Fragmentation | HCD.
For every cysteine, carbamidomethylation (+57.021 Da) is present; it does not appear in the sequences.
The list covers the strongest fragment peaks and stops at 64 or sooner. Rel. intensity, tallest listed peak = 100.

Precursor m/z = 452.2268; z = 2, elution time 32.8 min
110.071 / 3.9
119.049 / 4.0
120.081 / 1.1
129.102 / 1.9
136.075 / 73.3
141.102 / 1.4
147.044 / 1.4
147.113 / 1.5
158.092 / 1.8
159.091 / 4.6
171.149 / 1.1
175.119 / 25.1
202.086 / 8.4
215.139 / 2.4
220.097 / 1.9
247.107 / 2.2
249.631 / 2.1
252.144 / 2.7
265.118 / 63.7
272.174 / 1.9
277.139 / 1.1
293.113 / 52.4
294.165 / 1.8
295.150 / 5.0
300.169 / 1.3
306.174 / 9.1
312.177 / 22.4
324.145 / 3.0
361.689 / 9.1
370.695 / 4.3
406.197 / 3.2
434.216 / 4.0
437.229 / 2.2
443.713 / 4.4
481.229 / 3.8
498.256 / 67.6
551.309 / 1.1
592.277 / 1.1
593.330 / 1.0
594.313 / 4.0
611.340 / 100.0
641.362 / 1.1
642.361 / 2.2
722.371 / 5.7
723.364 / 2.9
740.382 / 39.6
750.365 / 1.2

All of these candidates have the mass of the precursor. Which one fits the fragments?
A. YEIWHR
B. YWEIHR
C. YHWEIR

A; YEIWHR.

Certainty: 99%
Assignments:
110.07,immonium H
136.08,immonium Y
158.09,y1-NH3+
159.09,immonium W
175.12,y1+
265.12,a2+
272.17,int. IW-CO
293.11,b2+
294.17,y2-H2O+
295.15,y2-NH3+
300.17,int. IW
306.17,y4++
312.18,y2+
324.15,int. WH
361.69,y5-H2O++
370.70,y5++
406.20,b3+
437.23,int. IWH
443.71,precursor-NH3++
481.23,y3-NH3+
498.26,y3+
592.28,b4+
593.33,y4-H2O+
594.31,y4-NH3+
611.34,y4+
722.37,y5-H2O+
740.38,y5+